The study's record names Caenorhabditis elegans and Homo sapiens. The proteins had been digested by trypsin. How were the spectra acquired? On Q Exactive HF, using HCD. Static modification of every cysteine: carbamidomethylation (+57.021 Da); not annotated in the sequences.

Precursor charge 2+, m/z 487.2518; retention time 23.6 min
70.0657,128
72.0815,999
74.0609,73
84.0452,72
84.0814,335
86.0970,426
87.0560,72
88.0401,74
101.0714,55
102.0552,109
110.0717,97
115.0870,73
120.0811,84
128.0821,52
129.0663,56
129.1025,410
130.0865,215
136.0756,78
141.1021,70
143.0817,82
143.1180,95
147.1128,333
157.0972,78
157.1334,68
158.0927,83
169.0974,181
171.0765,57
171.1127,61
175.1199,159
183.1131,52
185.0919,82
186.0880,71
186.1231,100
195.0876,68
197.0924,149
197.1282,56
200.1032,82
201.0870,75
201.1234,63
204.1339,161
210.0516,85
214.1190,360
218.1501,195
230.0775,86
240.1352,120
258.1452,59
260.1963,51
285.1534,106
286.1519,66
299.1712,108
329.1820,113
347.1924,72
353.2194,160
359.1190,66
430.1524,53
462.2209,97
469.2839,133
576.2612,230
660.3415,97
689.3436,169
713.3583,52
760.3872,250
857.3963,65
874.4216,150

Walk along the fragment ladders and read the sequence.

Converting the precursor at m/z 487.2518 (2+) to neutral mass gives 972.489 Da.

The y series is read from the C-terminus and starts from water plus a proton (19.018):
y1 147.1128: +128.0950 = K
y2 218.1501: +71.0373 = A
y3 347.1924: +129.0423 = E
y4 462.2209: +115.0285 = D
y5 576.2612: +114.0403 = N
y6 689.3436: +113.0824 = L/I
y7 760.3872: +71.0436 = A
y8 874.4216: +114.0344 = N
Taking the last y ion from MH+ leaves 99.07 = V

b ladder (N-terminus first), start = proton (1.007):
b2 214.1190: +213.1117 = tentatively G + R, or N + V, order unknown
b3 285.1534: +71.0344 = A

VNALNDEAK matches; calculated mass 972.488 Da. The masses do not tell L from I, so that choice is not read from the ladders.

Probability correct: 99%
Assigned peaks:
y1 +K 147.1128
y2 +A 218.1501
y3 +E 347.1924
y4 +D 462.2209
y5 +N 576.2612
y6 +L 689.3436
y7 +A 760.3872
y8 +N 874.4216
b2 +VN 214.1190
b3 +A 285.1534
y1-H2O 129.1025
y1-NH3 130.0865
y2-NH3 201.1234
y3-H2O 329.1820
y8-NH3 857.3963
b2-NH3 197.0924
a2 186.1231
internal-NA-CO 158.0927
internal-NA 186.0880
internal-EA 201.0870
internal-ND 230.0775
internal-NAL 299.1712
internal-NDE 359.1190
immonium V 72.0815
immonium E-H2O 84.0452
immonium K-NH3 84.0814
immonium L/I 86.0970
immonium N 87.0560
immonium D 88.0401
immonium E 102.0552